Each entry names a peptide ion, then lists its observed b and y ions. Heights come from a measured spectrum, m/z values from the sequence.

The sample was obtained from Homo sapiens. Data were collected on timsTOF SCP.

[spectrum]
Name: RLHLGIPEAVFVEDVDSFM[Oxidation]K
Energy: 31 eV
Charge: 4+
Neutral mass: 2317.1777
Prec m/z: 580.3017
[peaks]
- picco 294.15: 22.1 <y2>
- picco 345.72: 20.6 <b6++>
- picco 394.25: 37.0 <b7++>
- picco 407.25: 16.4 <b3>
- picco 429.19: 24.9 <y7++>
- picco 441.22: 26.0 <y3>
- picco 458.77: 37.0 <b8++>
- picco 494.29: 100.0 <b9++>
- picco 520.34: 21.2 <b4>
- picco 528.25: 27.0 <y4>
- picco 543.82: 35.8 <b10++>
- picco 577.36: 14.8 <b5>
- picco 617.36: 27.6 <b11++>
- picco 643.28: 27.9 <y5>
- picco 690.44: 37.3 <b6>
- picco 742.34: 26.7 <y6>
- picco 766.35: 16.4 <y13++>
- picco 857.37: 23.3 <y7>
- picco 916.54: 25.8 <b8>
- picco 986.41: 18.5 <y8>
- picco 987.57: 3.0 <b9>
- picco 1086.64: 31.8 <b10>

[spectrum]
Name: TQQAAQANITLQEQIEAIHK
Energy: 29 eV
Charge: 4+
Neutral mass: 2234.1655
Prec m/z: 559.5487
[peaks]
- picco 358.17: 45.7 <b3>
- picco 429.21: 100.0 <b4>
- picco 468.29: 92.2 <y4>
- picco 710.42: 39.6 <y6>
- picco 967.52: 87.9 <y8>

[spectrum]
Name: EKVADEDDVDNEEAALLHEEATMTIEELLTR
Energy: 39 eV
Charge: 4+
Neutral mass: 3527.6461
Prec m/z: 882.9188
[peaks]
- picco 428.25: 100.0 <b4>
- picco 437.26: 35.4 <y7++>
- picco 502.33: 96.0 <y4>
- picco 631.38: 40.9 <y5>
- picco 744.80: 74.0 <b13++>
- picco 760.42: 37.0 <y6>
- picco 815.84: 70.1 <b15++>
- picco 873.50: 47.2 <y7>
- picco 902.37: 70.1 <b8>
- picco 1278.06: 7.1 <b23++>

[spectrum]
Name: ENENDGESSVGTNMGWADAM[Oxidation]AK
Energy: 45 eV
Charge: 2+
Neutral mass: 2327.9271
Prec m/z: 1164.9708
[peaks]
- picco 365.19: 60.9 <y3>
- picco 551.25: 51.8 <y5>
- picco 602.21: 100.0 <b5>
- picco 622.29: 32.7 <y6>
- picco 788.27: 60.9 <b7>
- picco 865.39: 62.7 <y8>
- picco 875.30: 46.4 <b8>
- picco 962.33: 68.2 <b9>
- picco 1219.47: 10.0 <b12>
- picco 1268.54: 10.0 <y12>

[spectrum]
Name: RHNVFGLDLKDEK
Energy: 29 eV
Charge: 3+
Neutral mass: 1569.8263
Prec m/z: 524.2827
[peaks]
- picco 254.14: 29.5 <b4++>
- picco 276.16: 20.8 <y2>
- picco 294.17: 41.6 <b2>
- picco 316.68: 35.7 <y5++>
- picco 327.68: 34.3 <b5++>
- picco 356.19: 25.6 <b6++>
- picco 374.20: 30.1 <y6++>
- picco 391.18: 30.9 <y3>
- picco 408.21: 65.4 <b3>
- picco 412.73: 45.8 <b7++>
- picco 430.74: 43.0 <y7++>
- picco 459.25: 40.2 <y8++>
- picco 470.24: 24.2 <b8++>
- picco 507.28: 84.0 <b4>
- picco 519.28: 100.0 <y4>
- picco 532.78: 40.7 <y9++>
- picco 590.83: 35.1 <b10++>
- picco 632.36: 54.8 <y5>
- picco 639.34: 20.8 <y11++>
- picco 648.35: 39.3 <b11++>
- picco 654.35: 16.6 <b5>
- picco 711.37: 41.8 <b6>
- picco 747.39: 9.8 <y6>
- picco 824.45: 9.6 <b7>
- picco 860.47: 14.9 <y7>
- picco 917.49: 18.3 <y8>
- picco 939.48: 12.4 <b8>
- picco 1052.56: 21.6 <b9>
- picco 1064.56: 16.3 <y9>

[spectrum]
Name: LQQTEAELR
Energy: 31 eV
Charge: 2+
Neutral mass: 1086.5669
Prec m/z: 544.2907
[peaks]
- picco 242.15: 19.5 <b2>
- picco 288.20: 43.5 <y2>
- picco 370.21: 12.5 <b3>
- picco 417.25: 19.3 <y3>
- picco 471.26: 14.1 <b4>
- picco 488.28: 36.8 <y4>
- picco 600.30: 14.3 <b5>
- picco 617.33: 62.6 <y5>
- picco 671.34: 11.9 <b6>
- picco 718.37: 100.0 <y6>
- picco 846.43: 59.5 <y7>
- picco 974.49: 21.4 <y8>

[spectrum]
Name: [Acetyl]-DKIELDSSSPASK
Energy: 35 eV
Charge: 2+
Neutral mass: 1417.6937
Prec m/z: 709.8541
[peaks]
- picco 286.14: 81.5 <b2>
- picco 399.22: 51.1 <b3>
- picco 528.27: 62.5 <b4>
- picco 891.44: 100.0 <y9>
- picco 1020.48: 60.8 <y10>
- picco 1133.57: 21.1 <y11>

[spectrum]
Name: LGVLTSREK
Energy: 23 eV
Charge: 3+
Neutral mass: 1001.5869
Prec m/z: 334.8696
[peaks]
- picco 276.16: 83.9 <y2>
- picco 367.21: 100.0 <y6++>
- picco 428.75: 92.9 <b8++>
- picco 432.26: 95.6 <y3>
- picco 519.29: 63.4 <y4>
- picco 620.34: 93.8 <y5>
- picco 733.42: 82.1 <y6>

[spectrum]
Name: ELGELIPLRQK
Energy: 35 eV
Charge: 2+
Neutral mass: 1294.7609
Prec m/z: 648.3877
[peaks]
- picco 243.13: 18.7 <b2>
- picco 300.16: 14.4 <b3>
- picco 429.20: 13.0 <b4>
- picco 431.27: 15.4 <y3>
- picco 542.28: 15.6 <b5>
- picco 641.41: 100.0 <y5>
- picco 655.37: 5.5 <b6>
- picco 754.49: 21.7 <y6>
- picco 867.58: 23.5 <y7>
- picco 1053.64: 18.2 <y9>

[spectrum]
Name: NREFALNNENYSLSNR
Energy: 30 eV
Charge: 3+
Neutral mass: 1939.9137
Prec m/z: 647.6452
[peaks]
- picco 376.19: 32.6 <y3>
- picco 400.19: 13.3 <b3>
- picco 489.28: 33.7 <y4>
- picco 544.76: 60.7 <b9++>
- picco 547.26: 100.0 <b4>
- picco 576.31: 64.3 <y5>
- picco 601.78: 55.1 <b10++>
- picco 618.30: 26.0 <b5>
- picco 683.31: 76.0 <b11++>
- picco 731.38: 42.4 <b6>
- picco 739.37: 16.8 <y6>
- picco 845.43: 21.9 <b7>
- picco 853.42: 44.4 <y7>
- picco 982.46: 29.6 <y8>

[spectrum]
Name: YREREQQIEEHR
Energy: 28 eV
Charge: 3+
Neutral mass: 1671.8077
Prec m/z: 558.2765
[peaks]
- picco 312.18: 67.2 <y2>
- picco 320.17: 44.1 <b2>
- picco 367.68: 94.3 <b5++>
- picco 441.22: 57.6 <y3>
- picco 449.21: 50.3 <b3>
- picco 495.74: 74.6 <b7++>
- picco 552.28: 100.0 <b8++>
- picco 570.26: 39.6 <y4>
- picco 616.80: 45.8 <b9++>
- picco 681.33: 55.9 <b10++>
- picco 683.35: 32.2 <y5>
- picco 749.86: 75.7 <b11++>

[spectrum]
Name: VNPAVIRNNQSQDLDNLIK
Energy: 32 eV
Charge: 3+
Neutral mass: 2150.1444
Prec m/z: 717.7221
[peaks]
- picco 214.12: 60.4 <b2>
- picco 260.20: 61.2 <y2>
- picco 311.17: 52.2 <b3>
- picco 382.21: 85.8 <b4>
- picco 481.28: 67.9 <b5>
- picco 487.32: 9.0 <y4>
- picco 489.78: 100.0 <b9++>
- picco 553.81: 76.9 <b10++>
- picco 750.46: 52.2 <b7>
- picco 779.40: 87.3 <y13++>
- picco 830.46: 58.9 <y7>
- picco 835.94: 74.6 <y14++>
- picco 885.48: 87.3 <y15++>
- picco 921.00: 36.6 <y16++>
- picco 958.52: 43.3 <y8>
- picco 969.52: 54.5 <y17++>
- picco 1045.55: 44.8 <y9>

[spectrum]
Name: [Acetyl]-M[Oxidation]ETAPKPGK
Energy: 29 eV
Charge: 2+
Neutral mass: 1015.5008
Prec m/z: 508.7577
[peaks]
- picco 301.19: 37.5 <y3>
- picco 319.10: 100.0 <b2>
- picco 420.14: 73.7 <b3>
- picco 429.28: 45.4 <y4>
- picco 526.33: 43.4 <y5>
- picco 597.37: 25.7 <y6>
- picco 698.42: 61.9 <y7>
- picco 813.38: 34.2 <b7>
- picco 827.46: 38.8 <y8>